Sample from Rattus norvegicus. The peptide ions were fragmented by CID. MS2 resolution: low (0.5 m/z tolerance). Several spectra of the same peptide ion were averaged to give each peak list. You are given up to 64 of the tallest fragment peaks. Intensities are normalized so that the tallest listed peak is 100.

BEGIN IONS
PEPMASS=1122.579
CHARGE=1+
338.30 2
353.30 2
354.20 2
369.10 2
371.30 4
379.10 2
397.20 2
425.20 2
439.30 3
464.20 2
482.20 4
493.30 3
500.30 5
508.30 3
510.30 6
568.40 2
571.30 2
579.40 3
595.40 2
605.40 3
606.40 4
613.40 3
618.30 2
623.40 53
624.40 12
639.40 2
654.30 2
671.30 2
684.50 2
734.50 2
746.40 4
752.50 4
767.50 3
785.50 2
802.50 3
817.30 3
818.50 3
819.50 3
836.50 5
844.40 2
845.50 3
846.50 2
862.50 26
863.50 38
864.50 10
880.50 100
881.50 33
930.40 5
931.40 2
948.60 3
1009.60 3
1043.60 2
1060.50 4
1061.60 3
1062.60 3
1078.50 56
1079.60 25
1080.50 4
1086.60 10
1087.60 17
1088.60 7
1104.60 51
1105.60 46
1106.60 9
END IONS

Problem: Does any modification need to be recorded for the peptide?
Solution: No modification to report.

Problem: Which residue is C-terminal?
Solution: Residue: arginine (R).

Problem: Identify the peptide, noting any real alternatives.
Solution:
* LEQEIATYR - secure

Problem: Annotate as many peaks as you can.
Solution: 880.50 y7 | 623.40 y5 | 1104.60 precursor-18 | 863.50 y7-17 | 881.50 y7 isotope | 862.50 y7-18 | 624.40 y5 isotope | 864.50 y7-17 isotope | 595.40 b5-18

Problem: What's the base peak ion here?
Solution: The annotation at m/z 880.50 is y7, which stands for the last 7 residues (QEIATYR), charge 1+.

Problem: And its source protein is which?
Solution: Keratin, type I cytoskeletal 20 (Krt20, P25030), residues 368 to 376; the same sequence is also encoded elsewhere (other genes: 5).

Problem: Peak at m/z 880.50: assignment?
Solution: The peak at m/z 880.50 comes from y7, that is, the last 7 residues (QEIATYR), charge 1+.

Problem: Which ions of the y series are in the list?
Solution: y5 and y7.